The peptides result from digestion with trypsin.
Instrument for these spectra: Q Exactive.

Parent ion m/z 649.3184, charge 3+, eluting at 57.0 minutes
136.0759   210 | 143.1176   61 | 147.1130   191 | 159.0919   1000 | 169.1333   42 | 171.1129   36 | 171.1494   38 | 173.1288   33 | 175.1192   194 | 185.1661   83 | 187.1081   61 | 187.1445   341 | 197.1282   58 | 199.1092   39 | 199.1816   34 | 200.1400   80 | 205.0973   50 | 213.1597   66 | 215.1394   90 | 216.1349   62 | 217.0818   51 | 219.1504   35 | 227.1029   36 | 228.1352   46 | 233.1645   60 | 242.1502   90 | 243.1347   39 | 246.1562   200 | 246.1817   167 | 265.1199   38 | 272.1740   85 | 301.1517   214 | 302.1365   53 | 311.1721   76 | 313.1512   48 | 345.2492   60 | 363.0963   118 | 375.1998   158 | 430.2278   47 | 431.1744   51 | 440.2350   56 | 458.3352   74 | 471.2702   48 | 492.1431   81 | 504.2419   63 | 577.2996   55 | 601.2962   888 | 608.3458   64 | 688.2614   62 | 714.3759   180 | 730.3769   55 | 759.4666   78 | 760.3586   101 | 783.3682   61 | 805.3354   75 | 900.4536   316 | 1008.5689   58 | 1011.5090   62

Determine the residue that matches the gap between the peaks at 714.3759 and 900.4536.
The two peaks differ by 186.0777; this matches tryptophan (W), residue mass 186.0793.

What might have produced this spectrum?
TIC[Carbamidomethyl]SDEVLQWLPEEAR (prob. 0.99)

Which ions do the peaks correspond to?
y1 (175.1192), y2 (246.1562), y3 (375.1998), y4 (504.2419), y5 (601.2962), y5++ (301.1517), y6 (714.3759), y7 (900.4536), b2 (215.1394), b7 (805.3354), b2-H2O (197.1282), b6-H2O (688.2614), a2 (187.1445), VL-CO internal (185.1661), PE-CO internal (199.1092), VL internal (213.1597), PE internal (227.1029), LQ internal (242.1502), C[Carbamidomethyl]SD internal (363.0963), SDEV internal (431.1744), C[Carbamidomethyl]SDE internal (492.1431), immonium W (159.0919)

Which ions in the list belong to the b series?
b2 and b7.

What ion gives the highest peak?
The ion observed at m/z 159.0919 is immonium W. It represents the immonium ion of tryptophan.